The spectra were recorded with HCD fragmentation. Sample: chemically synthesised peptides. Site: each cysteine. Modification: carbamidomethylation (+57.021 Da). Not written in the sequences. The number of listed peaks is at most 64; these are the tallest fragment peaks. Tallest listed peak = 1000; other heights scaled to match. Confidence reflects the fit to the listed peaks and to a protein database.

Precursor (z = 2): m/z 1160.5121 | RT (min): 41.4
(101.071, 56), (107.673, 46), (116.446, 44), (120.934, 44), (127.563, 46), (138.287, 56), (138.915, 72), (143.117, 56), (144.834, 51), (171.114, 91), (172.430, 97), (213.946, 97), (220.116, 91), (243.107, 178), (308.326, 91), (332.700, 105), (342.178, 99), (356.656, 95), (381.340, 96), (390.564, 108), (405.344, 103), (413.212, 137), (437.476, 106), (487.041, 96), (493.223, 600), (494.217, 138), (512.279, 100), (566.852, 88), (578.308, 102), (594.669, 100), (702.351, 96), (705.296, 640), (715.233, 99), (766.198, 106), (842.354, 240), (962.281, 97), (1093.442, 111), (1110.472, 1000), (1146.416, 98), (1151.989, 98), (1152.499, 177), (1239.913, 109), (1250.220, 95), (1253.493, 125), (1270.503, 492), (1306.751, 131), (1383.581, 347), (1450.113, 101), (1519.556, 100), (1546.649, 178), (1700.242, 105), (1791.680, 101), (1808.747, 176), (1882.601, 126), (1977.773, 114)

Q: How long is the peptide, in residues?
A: 20 amino acid residues.

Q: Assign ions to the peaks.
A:
mz,ion
493.22,y4
705.30,y6 +PD
842.35,y7 +H
1110.47,y10 +PGN
1270.50,y11 +C
1383.58,y12 +L
1546.65,y13 +Y
1808.75,y15 +DF
171.11,b2 +GL
413.21,b4 +QN
512.28,b5 +V
1093.44,y10-NH3
143.12,a2
1151.99,precursor-NH3 2+
243.11,internal-QN
342.18,internal-QNV
101.07,imm. Q
1152.50,precursor-NH3 2+ M+1

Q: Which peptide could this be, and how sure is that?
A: GLQNVDFYLCPGNHPDASCR, probability 99%

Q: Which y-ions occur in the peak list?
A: y4, y6, y7, y10, y11, y12, y13 and y15.